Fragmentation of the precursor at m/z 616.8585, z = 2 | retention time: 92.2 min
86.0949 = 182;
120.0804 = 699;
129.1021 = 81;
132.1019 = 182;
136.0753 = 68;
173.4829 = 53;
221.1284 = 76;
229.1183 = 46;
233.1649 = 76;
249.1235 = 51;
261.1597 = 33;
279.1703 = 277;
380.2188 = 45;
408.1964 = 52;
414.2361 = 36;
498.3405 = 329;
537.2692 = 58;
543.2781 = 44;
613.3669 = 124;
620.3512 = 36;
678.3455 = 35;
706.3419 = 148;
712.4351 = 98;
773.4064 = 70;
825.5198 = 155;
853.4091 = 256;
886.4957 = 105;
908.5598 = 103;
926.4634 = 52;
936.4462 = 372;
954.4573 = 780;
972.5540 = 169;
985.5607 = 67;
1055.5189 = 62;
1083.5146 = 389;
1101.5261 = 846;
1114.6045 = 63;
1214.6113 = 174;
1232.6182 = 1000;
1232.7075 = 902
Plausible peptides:
1) FLM(ox)LVDPLIR	high
Mods: oxidation on M3 | Elemental formula: C58H97N13O14S | Precursor mass error: +2.1 ppm | Taxon: Homo sapiens | Neutral mass: 1231.702 Da
Peak labels:
imm L/I	86.0949
imm F	120.0804
a2+	233.1649
b2+	261.1597
b3+	408.1964
y4+	498.3405
y5+	613.3669
b5+	620.3512
y6+	712.4351
y7+	825.5198
y8-CH4SO+	908.5598
y8+	972.5540
p+	1232.7075

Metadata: The sample was sourced from Homo sapiens. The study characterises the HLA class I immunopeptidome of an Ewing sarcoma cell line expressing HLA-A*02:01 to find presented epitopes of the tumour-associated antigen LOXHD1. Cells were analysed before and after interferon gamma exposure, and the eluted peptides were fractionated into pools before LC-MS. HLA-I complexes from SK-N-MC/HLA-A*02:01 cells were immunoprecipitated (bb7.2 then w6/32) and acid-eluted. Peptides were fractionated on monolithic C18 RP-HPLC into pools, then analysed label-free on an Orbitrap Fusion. Was there a digestion step? No, the peptides were measured without protease treatment. What were the spectra measured on? Orbitrap Fusion.